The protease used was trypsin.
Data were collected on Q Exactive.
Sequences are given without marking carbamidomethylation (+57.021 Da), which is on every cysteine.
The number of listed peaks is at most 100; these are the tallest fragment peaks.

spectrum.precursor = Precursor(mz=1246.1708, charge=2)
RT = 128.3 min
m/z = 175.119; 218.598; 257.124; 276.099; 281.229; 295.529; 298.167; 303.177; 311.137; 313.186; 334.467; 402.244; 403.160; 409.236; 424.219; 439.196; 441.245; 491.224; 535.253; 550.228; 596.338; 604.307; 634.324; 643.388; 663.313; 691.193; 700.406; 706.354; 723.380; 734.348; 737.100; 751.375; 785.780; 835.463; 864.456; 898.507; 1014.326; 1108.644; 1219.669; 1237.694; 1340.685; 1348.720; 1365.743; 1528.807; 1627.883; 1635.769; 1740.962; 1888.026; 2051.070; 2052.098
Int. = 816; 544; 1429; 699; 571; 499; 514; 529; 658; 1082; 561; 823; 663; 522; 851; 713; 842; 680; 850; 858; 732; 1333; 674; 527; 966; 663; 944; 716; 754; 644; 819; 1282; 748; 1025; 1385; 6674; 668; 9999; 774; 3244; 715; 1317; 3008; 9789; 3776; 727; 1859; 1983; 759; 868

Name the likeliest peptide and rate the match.
LAQQYFLVYQEPIPTGQLVQR 0.99

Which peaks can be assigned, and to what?
* 175.119 = y1
* 303.177 = y2
* 402.244 = y3
* 643.388 = y5
* 700.406 = y6
* 898.507 = y8
* 1108.644 = y10
* 1237.694 = y11
* 1365.743 = y12
* 1528.807 = y13
* 1627.883 = y14
* 1740.962 = y15
* 1888.026 = y16
* 313.186 = b3
* 441.245 = b4
* 604.307 = b5
* 751.375 = b6
* 864.456 = b7
* 1219.669 = y11-H2O
* 1348.720 = y12-NH3
* 424.219 = b4-NH3
* 734.348 = b6-NH3
* 723.380 = a6
* 257.124 = int(QQ)
* 311.137 = int(YF)
* 439.196 = int(QYF)
* 491.224 = int(AQQY)
* 596.338 = int(PTGQLV)